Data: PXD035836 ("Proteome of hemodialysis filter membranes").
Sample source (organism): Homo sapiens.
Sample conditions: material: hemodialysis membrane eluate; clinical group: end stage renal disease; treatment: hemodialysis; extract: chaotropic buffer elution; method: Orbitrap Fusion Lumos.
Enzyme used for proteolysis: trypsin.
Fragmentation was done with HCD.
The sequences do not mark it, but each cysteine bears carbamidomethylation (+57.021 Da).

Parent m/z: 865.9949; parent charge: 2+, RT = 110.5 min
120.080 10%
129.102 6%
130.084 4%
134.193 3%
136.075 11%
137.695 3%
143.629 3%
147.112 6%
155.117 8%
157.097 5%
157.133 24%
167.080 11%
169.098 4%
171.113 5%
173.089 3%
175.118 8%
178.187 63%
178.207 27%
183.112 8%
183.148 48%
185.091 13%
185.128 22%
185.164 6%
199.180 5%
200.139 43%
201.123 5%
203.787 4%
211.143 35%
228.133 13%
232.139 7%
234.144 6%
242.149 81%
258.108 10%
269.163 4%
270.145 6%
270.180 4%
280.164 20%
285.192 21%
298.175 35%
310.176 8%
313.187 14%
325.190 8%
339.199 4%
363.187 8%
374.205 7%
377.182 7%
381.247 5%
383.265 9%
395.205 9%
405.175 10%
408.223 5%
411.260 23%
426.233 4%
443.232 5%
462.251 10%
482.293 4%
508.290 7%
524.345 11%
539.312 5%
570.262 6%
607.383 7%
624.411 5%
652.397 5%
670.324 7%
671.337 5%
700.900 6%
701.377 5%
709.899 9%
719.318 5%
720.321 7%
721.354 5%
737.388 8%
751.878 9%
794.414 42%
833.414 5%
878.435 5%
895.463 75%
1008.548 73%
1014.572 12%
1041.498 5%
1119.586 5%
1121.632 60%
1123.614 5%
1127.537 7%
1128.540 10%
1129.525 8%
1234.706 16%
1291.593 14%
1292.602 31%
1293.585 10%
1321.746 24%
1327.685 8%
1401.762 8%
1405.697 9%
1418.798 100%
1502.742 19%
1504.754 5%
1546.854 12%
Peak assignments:
ion	m/z
y1	175.118
y2	232.139
y3	395.205
y4	508.290
y6	737.388
y7	794.414
y8	895.463
y9	1008.548
y10	1121.632
y11	1234.706
y12	1321.746
y13	1418.798
y13 2+	709.899
y15	1546.854
b2	185.128
b3	242.149
b4	313.187
y8-NH3	878.435
y13-NH3	1401.762
y13-H2O 2+	700.900
y13-NH3 2+	701.377
a2	157.133
a4	285.192
int PS-CO	157.097
int PS-H2O	167.080
int AP	169.098
int LG	171.113
int SL-H2O	183.112
int PS	185.091
int SL	201.123
int PSL-H2O	280.164
int PSL	298.175
int PSLL	411.260
int PSLLL	524.345
imm(Y)	136.075
Best match: ALGAPSLLLTGTQLYGR
Estimated confidence: confident, 99%
PTMs: none
Molecular formula: C78H131N21O23
Theoretical neutral mass: 1729.9727 Da
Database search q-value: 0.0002
Protein's organism: Homo sapiens
Order taken from the database: A1-L2, T12-Q13